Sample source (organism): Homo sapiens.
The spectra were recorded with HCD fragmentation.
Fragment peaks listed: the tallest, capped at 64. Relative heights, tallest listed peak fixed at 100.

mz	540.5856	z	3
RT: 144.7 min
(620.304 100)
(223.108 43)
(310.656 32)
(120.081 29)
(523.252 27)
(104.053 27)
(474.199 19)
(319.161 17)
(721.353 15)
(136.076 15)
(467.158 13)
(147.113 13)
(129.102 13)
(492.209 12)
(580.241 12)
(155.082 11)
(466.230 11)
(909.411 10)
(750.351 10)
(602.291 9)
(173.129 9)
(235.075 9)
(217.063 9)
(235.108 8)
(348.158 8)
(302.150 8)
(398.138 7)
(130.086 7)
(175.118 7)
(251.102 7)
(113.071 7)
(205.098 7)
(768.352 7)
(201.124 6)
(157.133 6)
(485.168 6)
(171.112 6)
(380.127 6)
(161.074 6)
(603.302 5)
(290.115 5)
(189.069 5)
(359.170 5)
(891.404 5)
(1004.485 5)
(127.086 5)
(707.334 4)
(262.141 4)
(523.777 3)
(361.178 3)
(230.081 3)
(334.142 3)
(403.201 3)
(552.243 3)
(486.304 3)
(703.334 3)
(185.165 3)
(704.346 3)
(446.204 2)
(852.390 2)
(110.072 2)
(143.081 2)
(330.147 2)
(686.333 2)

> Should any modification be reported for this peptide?
Yes. Present: oxidation on M3.

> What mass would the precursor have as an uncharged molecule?
1618.735 Da, calculated as (m/z − 1.00728) × 3.

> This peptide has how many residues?
It contains 15 residues.

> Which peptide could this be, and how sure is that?
SYM(+15.99)SILGMTPGFGDK
Probability correct: 99%

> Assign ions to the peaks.
y1 at 147.113, y2 at 262.141, y3 at 319.161, y4 at 466.230, y5 at 523.252, y6 at 620.304, y6++ at 310.656, y7 at 721.353, y7++ at 361.178, y8 at 852.390, y9 at 909.411, b2 at 251.102, b3 at 398.138, b4 at 485.168, b7 at 768.352, y1-H2O at 129.102, y1-NH3 at 130.086, y6-H2O at 602.291, y7-H2O at 703.334, y9-H2O at 891.404, y9-H2O++ at 446.204, y10-H2O at 1004.485, y12-NH3++ at 603.302, b3-CH4SO at 334.142, b3-H2O at 380.127, b4-H2O at 467.158, b5-H2O at 580.241, b7-H2O at 750.351, a2 at 223.108, internal-PG-CO at 127.086, internal-PG at 155.082, internal-GM-CO at 161.074, internal-LG at 171.112, internal-SI-CO at 173.129, internal-GM at 189.069, internal-SI at 201.124, internal-GF at 205.098, internal-M(+15.99)S-H2O at 217.063, internal-M(+15.99)S at 235.075, internal-GMT at 290.115, internal-PGF at 302.150, internal-MTP at 330.147, internal-M(+15.99)SI at 348.158, internal-PGFG at 359.170, internal-LGMT at 403.201, internal-PGFGD at 474.199, imm. M at 104.053, imm. F at 120.081, imm. Y at 136.076

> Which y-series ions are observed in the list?
y1, y2, y3, y4, y5, y6, y7, y8 and y9.

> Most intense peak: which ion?
Assignment for m/z 620.304: y6, i.e. the last 6 residues (PGFGDK), charge 1+.

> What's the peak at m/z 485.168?
At m/z 485.168: b4, corresponding to the first 4 residues (SYMS), charge 1+.

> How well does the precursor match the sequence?
The deviation from the calculated m/z of 540.5863 is -1.3 ppm.